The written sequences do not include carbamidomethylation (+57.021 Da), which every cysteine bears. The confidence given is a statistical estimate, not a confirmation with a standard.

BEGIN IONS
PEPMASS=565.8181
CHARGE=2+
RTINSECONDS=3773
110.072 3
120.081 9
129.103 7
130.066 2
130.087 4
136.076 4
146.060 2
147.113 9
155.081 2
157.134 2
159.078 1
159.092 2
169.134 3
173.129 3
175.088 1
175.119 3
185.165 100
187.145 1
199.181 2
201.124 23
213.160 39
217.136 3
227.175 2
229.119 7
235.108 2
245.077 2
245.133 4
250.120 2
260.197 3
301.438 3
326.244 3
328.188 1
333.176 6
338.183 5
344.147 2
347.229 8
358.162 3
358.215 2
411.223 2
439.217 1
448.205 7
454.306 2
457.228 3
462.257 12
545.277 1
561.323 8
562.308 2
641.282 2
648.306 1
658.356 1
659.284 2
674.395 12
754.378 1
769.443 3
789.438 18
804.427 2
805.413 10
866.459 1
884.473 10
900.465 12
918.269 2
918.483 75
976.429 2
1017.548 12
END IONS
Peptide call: LVEDLVDSLK (very high)
Precursor error: -1.2 ppm | Bond coverage: 9 of 9 | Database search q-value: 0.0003 | Neutral mass: 1129.622 Da | Order not shown by the fragments: none
Assigned peaks: 185.165 is a2, 918.483 is y8, 213.160 is b2, 201.124 is internal SL, 789.438 is y7, 462.257 is y4, 1017.548 is y9, 900.465 is y8-H2O, 147.113 is y1, 347.229 is y3, 561.323 is y5, 229.119 is internal VE, 129.103 is y1-H2O, 130.087 is y1-NH3, 457.228 is b4, 358.162 is internal EDL, 173.129 is internal SL-CO, 260.197 is y2, 344.147 is internal VED, 245.077 is internal ED, 439.217 is b4-H2O, 328.188 is internal DLV

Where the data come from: The sample was obtained from Danio rerio. Sample conditions: material: gastrointestinal tract. The peptides result from digestion with trypsin. Fragment spectra were generated by HCD and measured on Q Exactive HF.